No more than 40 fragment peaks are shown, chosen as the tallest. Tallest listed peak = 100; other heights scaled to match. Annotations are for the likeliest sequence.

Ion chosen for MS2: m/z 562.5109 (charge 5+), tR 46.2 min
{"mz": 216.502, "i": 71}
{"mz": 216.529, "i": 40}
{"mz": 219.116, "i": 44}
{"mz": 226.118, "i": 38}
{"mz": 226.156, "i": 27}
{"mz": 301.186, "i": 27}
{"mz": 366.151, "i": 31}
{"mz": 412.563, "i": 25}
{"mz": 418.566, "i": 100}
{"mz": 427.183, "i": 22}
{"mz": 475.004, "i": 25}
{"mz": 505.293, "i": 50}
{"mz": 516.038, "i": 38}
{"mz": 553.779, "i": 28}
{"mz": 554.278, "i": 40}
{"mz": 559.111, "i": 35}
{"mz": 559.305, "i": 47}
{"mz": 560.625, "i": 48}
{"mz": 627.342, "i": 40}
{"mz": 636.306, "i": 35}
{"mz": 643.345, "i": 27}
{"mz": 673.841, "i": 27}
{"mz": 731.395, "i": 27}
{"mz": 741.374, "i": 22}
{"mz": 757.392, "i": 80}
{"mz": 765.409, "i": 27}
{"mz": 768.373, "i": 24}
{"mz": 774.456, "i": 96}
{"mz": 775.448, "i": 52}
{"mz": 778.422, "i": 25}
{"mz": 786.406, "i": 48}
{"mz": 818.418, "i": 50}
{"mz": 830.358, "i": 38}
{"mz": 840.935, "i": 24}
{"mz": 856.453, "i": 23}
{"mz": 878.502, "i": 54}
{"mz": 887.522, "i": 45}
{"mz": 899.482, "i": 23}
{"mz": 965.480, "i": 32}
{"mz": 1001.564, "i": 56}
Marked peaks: y5 505.29, y8 786.41, y9 899.48, y12^2+ 627.34, y12^3+ 418.57, y16^3+ 560.63, b6 774.46, b7 887.52, b8 1001.56, b13^2+ 778.42, precursor-17^5+ 559.11, int PEAE 427.18
Rank 1: LLRIYDLNKPEAEPKEISGHTSGIK (90%)
Mods: none; Chemical formula: C125H206N34O39; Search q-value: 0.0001; Protein match: Serine-threonine kinase receptor-associated protein (Strap, Q9Z1Z2); Protein positions: 123-147; Protein's organism: Mus musculus

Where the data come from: Origin (species): Mus musculus. Protease used: trypsin. Acquisition: HCD on Q Exactive HF-X.